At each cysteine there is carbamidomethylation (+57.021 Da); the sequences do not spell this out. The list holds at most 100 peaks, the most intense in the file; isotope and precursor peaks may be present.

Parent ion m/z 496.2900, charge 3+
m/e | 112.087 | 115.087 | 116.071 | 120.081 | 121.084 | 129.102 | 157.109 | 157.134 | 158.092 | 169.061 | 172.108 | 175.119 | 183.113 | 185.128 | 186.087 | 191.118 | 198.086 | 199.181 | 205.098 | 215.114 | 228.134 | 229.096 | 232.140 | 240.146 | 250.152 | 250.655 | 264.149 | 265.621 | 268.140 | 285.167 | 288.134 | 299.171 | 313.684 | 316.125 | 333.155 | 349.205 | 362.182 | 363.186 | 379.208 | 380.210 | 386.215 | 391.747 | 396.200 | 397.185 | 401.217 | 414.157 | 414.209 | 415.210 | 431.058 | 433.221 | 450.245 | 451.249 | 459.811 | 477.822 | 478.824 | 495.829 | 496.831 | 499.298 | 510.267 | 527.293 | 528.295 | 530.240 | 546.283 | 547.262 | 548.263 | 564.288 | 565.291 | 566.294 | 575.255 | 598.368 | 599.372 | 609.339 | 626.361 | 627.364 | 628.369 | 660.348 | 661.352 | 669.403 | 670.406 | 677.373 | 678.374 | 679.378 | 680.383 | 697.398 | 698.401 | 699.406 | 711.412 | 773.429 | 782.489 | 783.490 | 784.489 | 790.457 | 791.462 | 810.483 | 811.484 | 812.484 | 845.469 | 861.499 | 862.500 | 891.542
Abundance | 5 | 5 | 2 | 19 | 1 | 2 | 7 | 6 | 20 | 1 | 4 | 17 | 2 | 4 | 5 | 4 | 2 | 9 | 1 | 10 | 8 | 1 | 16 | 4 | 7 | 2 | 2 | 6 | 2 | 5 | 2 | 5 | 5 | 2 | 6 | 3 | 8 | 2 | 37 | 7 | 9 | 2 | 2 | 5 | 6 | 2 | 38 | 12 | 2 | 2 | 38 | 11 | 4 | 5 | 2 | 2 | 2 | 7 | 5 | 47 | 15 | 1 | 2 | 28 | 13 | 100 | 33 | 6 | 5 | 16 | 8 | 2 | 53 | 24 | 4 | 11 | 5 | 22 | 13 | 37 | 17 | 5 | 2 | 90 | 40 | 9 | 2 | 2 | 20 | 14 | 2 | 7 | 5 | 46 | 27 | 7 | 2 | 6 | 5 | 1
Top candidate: RQEIVALLNAFGR
Confidence in the match: high
Modified residues: none
Intensity explained: 92%
Bond coverage: 11 of 12
Neutral mass: 1485.848 Da
Residues whose order the peaks leave open: R1-Q2
Peaks accounted for:
| m/z | ion |
|---|---|
| 112.087 | imm R-NH3 |
| 120.081 | imm F |
| 121.084 | imm F 13C |
| 157.109 | y1-H2O |
| 157.134 | int(AL-CO) |
| 158.092 | y1-NH3 |
| 175.119 | y1 |
| 185.128 | int(AL) |
| 186.087 | int(NA) |
| 205.098 | int(FG) |
| 215.114 | y2-NH3 |
| 228.134 | int(LN) |
| 232.140 | y2 |
| 264.149 | b4++ |
| 268.140 | b2-NH3 |
| 285.167 | b2 |
| 299.171 | int(LNA) |
| 313.684 | b5++ |
| 333.155 | int(NAF) |
| 349.205 | b6++ |
| 362.182 | y3-NH3 |
| 363.186 | y3-NH3 13C |
| 379.208 | y3 |
| 380.210 | y3 13C |
| 386.215 | a3 |
| 396.200 | b3-H2O |
| 397.185 | b3-NH3 |
| 414.209 | b3 |
| 415.210 | b3 13C |
| 433.221 | y4-NH3 |
| 450.245 | y4 |
| 451.249 | y4 13C |
| 499.298 | a4 |
| 510.267 | b4-NH3 |
| 527.293 | b4 |
| 528.295 | b4 13C |
| 547.262 | y5-NH3 |
| 548.263 | y5-NH3 13C |
| 564.288 | y5 |
| 565.291 | y5 13C |
| 566.294 | y5 13C2 |
| 598.368 | a5 |
| 599.372 | a5 13C |
| 609.339 | b5-NH3 |
| 626.361 | b5 |
| 627.364 | b5 13C |
| 628.369 | b5 13C2 |
| 660.348 | y6-NH3 |
| 661.352 | y6-NH3 13C |
| 669.403 | a6 |
| 670.406 | a6 13C |
| 677.373 | y6 |
| 678.374 | y6 13C |
| 679.378 | y6 13C2 |
| 680.383 | y6 13C3 |
| 697.398 | b6 |
| 698.401 | b6 13C |
| 699.406 | b6 13C2 |
| 773.429 | y7-NH3 |
| 782.489 | a7 |
| 783.490 | a7 13C |
| 784.489 | a7 13C2 |
| 790.457 | y7 |
| 791.462 | y7 13C |
| 810.483 | b7 |
| 811.484 | b7 13C |
| 812.484 | b7 13C2 |
| 861.499 | y8 |
| 862.500 | y8 13C |

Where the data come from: Organism(s): Homo sapiens. Acquired with HCD fragmentation.